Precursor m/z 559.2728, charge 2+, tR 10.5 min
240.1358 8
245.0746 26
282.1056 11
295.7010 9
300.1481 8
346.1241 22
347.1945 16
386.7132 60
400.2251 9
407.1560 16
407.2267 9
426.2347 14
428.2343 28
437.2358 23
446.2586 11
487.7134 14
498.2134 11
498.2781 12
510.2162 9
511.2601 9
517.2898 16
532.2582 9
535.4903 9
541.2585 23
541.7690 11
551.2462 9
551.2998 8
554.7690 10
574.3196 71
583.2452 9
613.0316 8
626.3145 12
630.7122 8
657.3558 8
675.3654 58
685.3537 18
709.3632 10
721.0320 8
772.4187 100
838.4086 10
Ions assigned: 347.1945 = y3 +AEK, 446.2586 = y4 +V, 517.2898 = y5 +A, 574.3196 = y6 +G, 675.3654 = y7 +T, 772.4187 = y8 +P, 386.7132 = y8++, 437.2358 = y9++ +T, 245.0746 = b2 +ED, 346.1241 = b3 +T, 657.3558 = y7-H2O, 428.2343 = y9-H2O++, 426.2347 = int. PTGAV
Rank 1: EDTPTGAVAEK
Conf.: 0.99
Modified residues: none
Molecular formula: C46H76N12O20
Matched intensity: 61%
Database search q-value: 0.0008
Protein's organism: Cicer arietinum
Observed mass: 1116.531 Da

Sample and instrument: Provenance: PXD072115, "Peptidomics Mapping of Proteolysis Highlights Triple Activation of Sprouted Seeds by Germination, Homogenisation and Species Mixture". Instrument used: timsTOF Pro.